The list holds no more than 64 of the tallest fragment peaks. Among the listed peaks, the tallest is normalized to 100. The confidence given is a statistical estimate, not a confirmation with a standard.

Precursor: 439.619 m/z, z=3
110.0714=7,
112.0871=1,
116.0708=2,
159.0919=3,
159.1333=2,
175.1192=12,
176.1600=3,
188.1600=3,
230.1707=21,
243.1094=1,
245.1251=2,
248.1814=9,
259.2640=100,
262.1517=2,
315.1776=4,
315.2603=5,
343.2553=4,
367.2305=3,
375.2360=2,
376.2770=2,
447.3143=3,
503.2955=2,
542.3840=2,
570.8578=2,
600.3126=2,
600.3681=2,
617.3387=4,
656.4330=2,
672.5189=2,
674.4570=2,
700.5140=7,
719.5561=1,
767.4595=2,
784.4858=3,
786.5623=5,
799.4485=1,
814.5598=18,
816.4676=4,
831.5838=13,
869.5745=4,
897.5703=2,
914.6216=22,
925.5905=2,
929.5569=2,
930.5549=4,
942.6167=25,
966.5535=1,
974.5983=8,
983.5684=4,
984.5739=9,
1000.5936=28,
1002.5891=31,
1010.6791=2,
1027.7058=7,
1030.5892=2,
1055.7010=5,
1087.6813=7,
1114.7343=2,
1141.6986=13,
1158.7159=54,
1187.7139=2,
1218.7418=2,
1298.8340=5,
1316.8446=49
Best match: [TMT6plex]-IK[TMT6plex]NQLSR
Probability: 0.99
Other possibilities: -
Modified residues: a TMT 6/10/11-plex tag on the N-terminus and a TMT 6/10/11-plex tag on K2
Molecular formula: C52[13C]8H107N15[15N]2O15
Matched intensity: 37%
Backbone bonds with an ion: 6 of 6
Protein match: Tyrosine--tRNA ligase 1 (tyrS1, P22326)
Location: 102-108
Organism: Bacillus subtilis
Fragment assignments: 112.0871 = immonium R-NH3, 175.1192 = y1, 230.1707 = tag ion, 245.1251 = y2-NH3, 262.1517 = y2, 315.2603 = a1, 343.2553 = b1, 375.2360 = y3, 503.2955 = y4, 600.3126 = y5-NH3, 617.3387 = y5, 672.5189 = a2, 700.5140 = b2, 786.5623 = a3, 814.5598 = b3, 914.6216 = a4, 925.5905 = b4-NH3, 942.6167 = b4, 974.5983 = y6, 1027.7058 = a5, 1055.7010 = b5, 1316.8446 = prec

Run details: The sample derives from Bacillus subtilis PY79. Experimental condition: strain: PY79; material: mature spores; extract: high pH reversed-phase peptide fraction; fraction: 8. Cleavage enzyme: trypsin. Acquisition instrument: Orbitrap Fusion.